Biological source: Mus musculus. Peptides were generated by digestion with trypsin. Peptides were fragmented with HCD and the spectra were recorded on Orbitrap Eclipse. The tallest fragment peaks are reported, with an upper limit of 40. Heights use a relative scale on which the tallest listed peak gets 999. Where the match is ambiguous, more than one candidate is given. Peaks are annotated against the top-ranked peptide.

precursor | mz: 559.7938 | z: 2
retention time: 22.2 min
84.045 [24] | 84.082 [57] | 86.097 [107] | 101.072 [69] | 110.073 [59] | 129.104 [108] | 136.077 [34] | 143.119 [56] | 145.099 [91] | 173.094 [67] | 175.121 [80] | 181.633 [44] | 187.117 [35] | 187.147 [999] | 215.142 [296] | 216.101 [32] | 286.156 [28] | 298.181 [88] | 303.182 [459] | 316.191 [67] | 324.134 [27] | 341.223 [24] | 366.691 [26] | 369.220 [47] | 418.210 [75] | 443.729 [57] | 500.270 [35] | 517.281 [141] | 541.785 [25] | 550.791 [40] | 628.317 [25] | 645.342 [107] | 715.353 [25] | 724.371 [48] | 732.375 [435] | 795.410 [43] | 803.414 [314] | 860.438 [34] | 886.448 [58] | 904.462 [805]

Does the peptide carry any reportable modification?
No, nothing to report.

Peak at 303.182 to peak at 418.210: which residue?
The residue matching the gap of 115.028 is aspartate (D), residue mass 115.027.

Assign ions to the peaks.
84.045 Imm-Q-NH3, 86.097 Imm-L/I, 101.072 Imm-Q, 145.099 int(TA-CO), 173.094 int(TA), 175.121 y1, 187.147 a2, 215.142 b2, 216.101 int(SQ), 286.156 y2-NH3, 298.181 b3-H2O, 303.182 y2, 316.191 b3, 366.691 y6^2+, 369.220 b4-H2O, 418.210 y3, 443.729 y8-H2O^2+, 500.270 y9-H2O^2+, 517.281 y4, 550.791 precursor-H2O^2+, 628.317 y5-NH3, 645.342 y5, 715.353 y6-NH3, 732.375 y6, 803.414 y7, 886.448 y8-H2O, 904.462 y8

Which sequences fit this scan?
TLTASQVDQR
Conf.: 99%

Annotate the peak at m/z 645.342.
You are looking at y5 at m/z 645.342, which corresponds to the last 5 residues (QVDQR), charge 1+.